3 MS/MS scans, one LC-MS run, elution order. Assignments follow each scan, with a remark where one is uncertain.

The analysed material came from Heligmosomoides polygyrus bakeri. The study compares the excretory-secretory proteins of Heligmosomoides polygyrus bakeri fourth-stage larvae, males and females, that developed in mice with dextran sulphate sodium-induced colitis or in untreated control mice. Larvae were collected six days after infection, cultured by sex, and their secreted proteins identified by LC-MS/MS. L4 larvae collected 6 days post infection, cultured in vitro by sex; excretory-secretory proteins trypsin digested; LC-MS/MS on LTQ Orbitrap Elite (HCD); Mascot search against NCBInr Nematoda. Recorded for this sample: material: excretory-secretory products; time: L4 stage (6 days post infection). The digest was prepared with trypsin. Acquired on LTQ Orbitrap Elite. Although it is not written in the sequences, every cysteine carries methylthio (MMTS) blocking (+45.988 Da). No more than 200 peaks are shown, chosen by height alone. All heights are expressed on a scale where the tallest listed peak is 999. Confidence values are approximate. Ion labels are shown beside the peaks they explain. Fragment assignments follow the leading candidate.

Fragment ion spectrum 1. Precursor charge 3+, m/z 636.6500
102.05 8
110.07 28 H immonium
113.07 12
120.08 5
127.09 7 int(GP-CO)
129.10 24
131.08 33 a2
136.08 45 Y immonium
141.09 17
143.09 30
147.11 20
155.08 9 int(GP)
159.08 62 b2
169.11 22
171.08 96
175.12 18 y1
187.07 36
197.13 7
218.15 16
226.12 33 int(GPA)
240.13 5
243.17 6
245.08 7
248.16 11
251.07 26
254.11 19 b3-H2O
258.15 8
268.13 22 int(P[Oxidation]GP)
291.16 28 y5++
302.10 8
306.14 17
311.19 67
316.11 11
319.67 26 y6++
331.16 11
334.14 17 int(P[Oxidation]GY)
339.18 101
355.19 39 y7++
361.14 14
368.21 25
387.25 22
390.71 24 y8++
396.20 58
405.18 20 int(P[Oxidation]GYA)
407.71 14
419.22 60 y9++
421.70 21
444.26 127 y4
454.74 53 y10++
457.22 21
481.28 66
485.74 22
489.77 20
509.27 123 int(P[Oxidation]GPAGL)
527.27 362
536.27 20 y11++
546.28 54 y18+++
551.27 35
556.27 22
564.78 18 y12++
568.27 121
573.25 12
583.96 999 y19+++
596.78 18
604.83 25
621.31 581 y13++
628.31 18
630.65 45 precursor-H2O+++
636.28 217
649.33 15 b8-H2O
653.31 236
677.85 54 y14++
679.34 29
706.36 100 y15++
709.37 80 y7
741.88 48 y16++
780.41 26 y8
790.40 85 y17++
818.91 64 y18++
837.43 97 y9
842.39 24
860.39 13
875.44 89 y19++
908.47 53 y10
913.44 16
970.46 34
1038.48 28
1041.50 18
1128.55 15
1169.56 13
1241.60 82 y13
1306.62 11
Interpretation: GTP[Oxidation]GPAGLP[Oxidation]GYAGAAGHP[Oxidation]GVR (0.75)

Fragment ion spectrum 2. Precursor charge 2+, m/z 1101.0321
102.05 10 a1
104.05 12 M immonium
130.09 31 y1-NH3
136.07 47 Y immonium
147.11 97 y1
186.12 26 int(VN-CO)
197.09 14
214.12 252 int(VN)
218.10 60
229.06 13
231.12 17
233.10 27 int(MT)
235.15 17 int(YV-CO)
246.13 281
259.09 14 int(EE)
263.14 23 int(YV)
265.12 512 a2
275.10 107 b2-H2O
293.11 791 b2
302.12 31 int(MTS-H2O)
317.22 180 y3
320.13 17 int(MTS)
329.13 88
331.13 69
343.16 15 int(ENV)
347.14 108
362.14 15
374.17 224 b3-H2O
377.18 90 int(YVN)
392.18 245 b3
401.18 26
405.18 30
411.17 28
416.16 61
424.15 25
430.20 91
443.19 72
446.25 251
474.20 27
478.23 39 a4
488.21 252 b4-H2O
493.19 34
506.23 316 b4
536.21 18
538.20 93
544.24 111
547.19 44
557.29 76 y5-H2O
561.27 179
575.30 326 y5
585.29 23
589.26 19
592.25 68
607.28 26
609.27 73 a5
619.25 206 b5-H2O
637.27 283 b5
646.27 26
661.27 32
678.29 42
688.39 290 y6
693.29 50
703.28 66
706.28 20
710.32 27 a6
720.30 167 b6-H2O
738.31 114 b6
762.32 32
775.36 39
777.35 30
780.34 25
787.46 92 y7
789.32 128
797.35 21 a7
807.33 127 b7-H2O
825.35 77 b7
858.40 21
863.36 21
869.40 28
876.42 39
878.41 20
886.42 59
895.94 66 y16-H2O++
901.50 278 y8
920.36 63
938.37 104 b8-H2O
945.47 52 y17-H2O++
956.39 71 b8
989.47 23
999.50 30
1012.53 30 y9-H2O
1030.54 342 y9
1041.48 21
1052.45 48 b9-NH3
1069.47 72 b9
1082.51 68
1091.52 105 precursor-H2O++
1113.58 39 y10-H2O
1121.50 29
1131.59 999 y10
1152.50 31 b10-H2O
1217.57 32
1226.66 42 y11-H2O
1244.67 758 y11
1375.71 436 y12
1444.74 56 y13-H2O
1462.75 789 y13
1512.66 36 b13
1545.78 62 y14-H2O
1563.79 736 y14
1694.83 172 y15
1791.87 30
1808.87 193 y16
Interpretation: EYVNMTSMLTENVIEEAVK selected as M+1 (0.99)
Backbone bonds with an ion: 15 of 18
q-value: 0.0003

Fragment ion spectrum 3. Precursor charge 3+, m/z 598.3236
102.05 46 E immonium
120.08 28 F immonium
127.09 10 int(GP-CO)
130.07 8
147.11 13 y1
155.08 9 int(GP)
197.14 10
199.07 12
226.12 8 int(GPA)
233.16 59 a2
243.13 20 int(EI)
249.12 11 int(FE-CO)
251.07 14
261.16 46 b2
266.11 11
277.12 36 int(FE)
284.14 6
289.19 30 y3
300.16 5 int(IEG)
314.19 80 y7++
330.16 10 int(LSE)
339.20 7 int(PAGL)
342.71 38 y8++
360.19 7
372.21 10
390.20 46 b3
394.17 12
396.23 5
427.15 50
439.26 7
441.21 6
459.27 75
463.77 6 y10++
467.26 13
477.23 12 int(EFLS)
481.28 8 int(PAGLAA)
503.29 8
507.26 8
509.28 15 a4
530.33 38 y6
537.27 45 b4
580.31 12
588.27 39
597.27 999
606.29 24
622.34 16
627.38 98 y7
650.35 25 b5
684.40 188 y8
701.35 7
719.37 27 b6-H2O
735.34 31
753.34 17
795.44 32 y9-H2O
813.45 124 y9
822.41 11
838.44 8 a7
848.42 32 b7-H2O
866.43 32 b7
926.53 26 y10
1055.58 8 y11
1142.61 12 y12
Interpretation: IFEFLSEIEGPAGLAAK selected as M+1 (0.99)
Backbone bonds with an ion: 12 of 16
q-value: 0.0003